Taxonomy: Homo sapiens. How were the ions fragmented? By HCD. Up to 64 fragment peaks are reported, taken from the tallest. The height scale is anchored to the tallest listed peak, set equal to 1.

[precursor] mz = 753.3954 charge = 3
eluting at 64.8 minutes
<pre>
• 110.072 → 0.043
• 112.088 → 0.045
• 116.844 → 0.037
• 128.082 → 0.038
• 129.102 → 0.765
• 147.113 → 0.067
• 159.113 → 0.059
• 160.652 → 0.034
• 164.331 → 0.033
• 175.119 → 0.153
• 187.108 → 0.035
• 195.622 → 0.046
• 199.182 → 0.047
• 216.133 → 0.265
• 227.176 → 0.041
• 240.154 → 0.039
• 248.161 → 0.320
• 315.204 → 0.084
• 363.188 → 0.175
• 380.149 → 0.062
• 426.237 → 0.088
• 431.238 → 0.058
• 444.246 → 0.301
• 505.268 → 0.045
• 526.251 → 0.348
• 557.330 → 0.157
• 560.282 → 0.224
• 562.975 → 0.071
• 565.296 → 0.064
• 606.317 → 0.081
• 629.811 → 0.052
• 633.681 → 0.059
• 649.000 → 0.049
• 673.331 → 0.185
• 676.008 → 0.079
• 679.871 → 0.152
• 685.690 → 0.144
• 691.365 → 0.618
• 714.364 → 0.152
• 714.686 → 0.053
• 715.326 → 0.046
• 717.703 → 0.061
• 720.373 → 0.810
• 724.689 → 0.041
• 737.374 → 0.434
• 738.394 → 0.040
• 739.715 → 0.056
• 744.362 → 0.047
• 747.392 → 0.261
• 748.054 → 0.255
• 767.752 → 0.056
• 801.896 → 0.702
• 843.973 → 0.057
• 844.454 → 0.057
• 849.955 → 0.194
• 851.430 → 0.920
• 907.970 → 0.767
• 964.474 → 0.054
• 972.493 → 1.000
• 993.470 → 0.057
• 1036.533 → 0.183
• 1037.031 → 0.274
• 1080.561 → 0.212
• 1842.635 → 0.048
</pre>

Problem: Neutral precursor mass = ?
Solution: Applying (m/z − 1.00728) × 3 yields 2257.164 Da.

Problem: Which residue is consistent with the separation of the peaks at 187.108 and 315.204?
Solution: The gap comes to 128.096. The residue that fits is lysine (K), residue mass 128.095.

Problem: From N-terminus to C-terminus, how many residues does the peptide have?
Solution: 19 amino acid residues.

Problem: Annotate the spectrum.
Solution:
112.09  imm(R-NH3)
159.11  a2
175.12  y1
187.11  b2
216.13  SK internal
315.20  b3
426.24  b4-H2O
431.24  y3
444.25  b4
557.33  b5
560.28  y4
565.30  y9^2+
629.81  y10^2+
673.33  y11^2+
691.37  y17^3+
720.37  y18^3+
737.37  y12^2+
747.39  precursor-H2O^3+
801.90  y13^2+
849.96  b15^2+
851.43  y14^2+
907.97  y15^2+
972.49  y16^2+
1036.53  y17^2+
1037.03  y17^2+ iso1

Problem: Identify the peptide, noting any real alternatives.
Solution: VSKELVEKSEAVRQDEQQR (confident)